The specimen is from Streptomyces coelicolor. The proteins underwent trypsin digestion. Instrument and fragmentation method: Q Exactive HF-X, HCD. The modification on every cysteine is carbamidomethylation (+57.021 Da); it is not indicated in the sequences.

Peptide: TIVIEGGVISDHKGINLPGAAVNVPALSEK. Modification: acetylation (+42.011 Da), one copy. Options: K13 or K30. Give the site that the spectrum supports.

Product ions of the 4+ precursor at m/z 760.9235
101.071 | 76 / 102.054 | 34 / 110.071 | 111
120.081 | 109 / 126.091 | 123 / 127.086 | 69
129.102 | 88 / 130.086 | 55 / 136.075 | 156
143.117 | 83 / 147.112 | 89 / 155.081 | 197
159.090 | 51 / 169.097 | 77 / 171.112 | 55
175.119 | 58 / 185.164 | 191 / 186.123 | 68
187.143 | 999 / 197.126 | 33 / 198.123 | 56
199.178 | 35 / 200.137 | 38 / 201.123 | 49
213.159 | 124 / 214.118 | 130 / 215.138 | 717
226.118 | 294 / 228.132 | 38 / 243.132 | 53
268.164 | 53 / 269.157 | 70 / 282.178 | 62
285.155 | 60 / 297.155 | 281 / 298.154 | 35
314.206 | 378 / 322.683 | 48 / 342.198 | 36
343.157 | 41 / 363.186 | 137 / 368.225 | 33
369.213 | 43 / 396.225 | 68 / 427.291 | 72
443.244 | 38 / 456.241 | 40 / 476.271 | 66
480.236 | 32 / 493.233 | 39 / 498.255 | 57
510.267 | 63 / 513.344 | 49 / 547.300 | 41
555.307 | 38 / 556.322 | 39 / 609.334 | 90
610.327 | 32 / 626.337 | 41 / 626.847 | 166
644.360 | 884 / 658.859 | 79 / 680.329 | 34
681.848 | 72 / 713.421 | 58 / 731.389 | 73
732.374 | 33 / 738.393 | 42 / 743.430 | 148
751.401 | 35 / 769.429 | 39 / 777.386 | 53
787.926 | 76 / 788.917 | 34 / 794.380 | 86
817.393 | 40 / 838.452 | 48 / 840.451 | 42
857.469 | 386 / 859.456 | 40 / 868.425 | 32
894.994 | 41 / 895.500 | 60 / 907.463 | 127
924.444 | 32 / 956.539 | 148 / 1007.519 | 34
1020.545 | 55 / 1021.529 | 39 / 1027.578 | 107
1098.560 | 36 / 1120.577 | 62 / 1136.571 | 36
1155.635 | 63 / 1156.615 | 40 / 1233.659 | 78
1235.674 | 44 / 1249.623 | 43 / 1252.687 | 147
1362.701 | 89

Fits K13, not K30: y13++ at 626.847, y6 at 644.360 and y8 at 857.469. The modification is located at K13, i.e. TIVIEGGVISDHK[Acetyl]GINLPGAAVNVPALSEK.

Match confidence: near certain, 99%
Assignments: 102.054 = imm E; 110.071 = imm H; 126.091 = imm K(ac)-NH3; 127.086 = internal PG-CO; 129.102 = y1-H2O; 130.086 = y1-NH3; 143.117 = imm K(ac); 147.112 = y1; 155.081 = internal PG; 169.097 = internal PA; 171.112 = internal GI; 185.164 = internal IV-CO; 186.123 = internal VN-CO; 187.143 = a2; 197.126 = b2-H2O; 200.137 = internal K[Acetyl]G-CO; 201.123 = internal IS; 213.159 = internal IV; 214.118 = internal VN; 215.138 = b2; 226.118 = internal PGA; 228.132 = internal K[Acetyl]G; 243.132 = internal IE; 268.164 = internal LPG; 282.178 = internal PAL; 285.155 = internal GIN; 297.155 = internal PGAA; 314.206 = b3; 322.683 = y6++; 342.198 = internal VIE; 363.186 = y3; 369.213 = internal PALS; 396.225 = internal PGAAV; 427.291 = b4; 476.271 = y4; 498.255 = internal PALSE; 510.267 = internal PGAAVN; 626.847 = y13++; 644.360 = y6; 743.430 = y7; 838.452 = b16++; 840.451 = y8-NH3; 857.469 = y8; 894.994 = b17++; 895.500 = b17++ iso1; 956.539 = y9; 1027.578 = y10; 1155.635 = y12; 1252.687 = y13